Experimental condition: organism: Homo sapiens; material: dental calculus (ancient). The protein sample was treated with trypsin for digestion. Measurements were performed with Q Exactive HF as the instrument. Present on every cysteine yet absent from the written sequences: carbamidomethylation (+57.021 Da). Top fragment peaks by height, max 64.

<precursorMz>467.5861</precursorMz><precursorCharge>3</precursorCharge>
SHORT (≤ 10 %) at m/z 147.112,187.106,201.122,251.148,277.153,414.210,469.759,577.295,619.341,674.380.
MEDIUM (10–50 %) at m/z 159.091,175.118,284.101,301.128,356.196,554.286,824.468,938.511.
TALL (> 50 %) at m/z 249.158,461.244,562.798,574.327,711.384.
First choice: YLWNLHLGTQR (near certain, 99%)
PTMs: none; Precursor mass error: +0.3 ppm; Neutral mass: 1399.736 Da; Order not fixed by the main ion series: G8-Q10
Peak identities:
- y1, 175.118
- y4, 461.244
- y5, 574.327
- y6, 711.384
- y6 2+, 356.196
- y7, 824.468
- y8, 938.511
- y8 2+, 469.759
- y9 2+, 562.798
- y10 2+, 619.341
- b2, 277.153
- b6 2+, 414.210
- y9-NH3 2+, 554.286
- a2, 249.158
- internal LH, 251.148
- internal WN, 301.128
- immonium W, 159.091